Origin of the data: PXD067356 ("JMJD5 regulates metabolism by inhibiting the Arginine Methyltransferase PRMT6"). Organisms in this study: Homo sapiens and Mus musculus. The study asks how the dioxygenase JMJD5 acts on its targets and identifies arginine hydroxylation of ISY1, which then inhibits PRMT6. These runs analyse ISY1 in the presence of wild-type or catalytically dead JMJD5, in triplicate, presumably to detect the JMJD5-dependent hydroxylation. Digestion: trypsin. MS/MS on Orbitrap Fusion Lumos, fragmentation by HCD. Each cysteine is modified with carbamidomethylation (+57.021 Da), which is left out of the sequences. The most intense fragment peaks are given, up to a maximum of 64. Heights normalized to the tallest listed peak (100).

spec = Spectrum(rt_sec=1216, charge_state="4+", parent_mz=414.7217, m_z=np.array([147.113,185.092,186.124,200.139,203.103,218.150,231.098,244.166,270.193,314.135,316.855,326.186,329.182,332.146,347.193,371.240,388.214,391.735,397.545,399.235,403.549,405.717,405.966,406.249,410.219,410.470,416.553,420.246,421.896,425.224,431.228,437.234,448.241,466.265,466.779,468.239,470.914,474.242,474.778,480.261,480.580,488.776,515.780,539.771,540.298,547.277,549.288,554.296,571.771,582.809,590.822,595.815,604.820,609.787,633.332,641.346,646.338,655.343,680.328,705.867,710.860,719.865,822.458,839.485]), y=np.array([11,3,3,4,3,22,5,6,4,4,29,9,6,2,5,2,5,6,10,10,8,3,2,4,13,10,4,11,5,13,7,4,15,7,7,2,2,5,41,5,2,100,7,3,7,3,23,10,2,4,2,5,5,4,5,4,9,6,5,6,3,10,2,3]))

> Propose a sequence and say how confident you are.
1. RLEINRGHMTTEAK | 0.99

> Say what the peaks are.
| m/z | ion |
|---|---|
| 488.776 | b8²⁺ |
| 549.288 | y5 |
| 218.150 | y2 |
| 448.241 | y4 |
| 410.219 | precursor-H2O⁴⁺ |
| 420.246 | b7²⁺ |
| 147.113 | y1 |
| 554.296 | b9²⁺ |
| 410.470 | precursor-NH3⁴⁺ |
| 399.235 | b3 |
| 719.865 | b12²⁺ |
| 326.186 | b8³⁺ |
| 646.338 | b11-H2O²⁺ |
| 403.549 | b10³⁺ |
| 329.182 | y3-H2O |
| 655.343 | b11²⁺ |
| 391.735 | b6²⁺ |
| 680.328 | y6 |
| 480.261 | b8-NH3²⁺ |
| 604.820 | b10²⁺ |
| 595.815 | b10-H2O²⁺ |
| 347.193 | y3 |
| 231.098 | internal TE |
| 270.193 | b2 |
| 437.234 | b11³⁺ |
| 200.139 | y2-H2O |
| 314.135 | internal TTE-H2O |
| 203.103 | internal TT |
| 839.485 | b7 |
| 185.092 | internal TT-H2O |
| 710.860 | b12-H2O²⁺ |
| 822.458 | b7-NH3 |
| 371.240 | a3 |
| 332.146 | internal TTE |

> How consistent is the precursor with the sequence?
That is an error of +0.2 ppm, since the calculated m/z is 414.7216.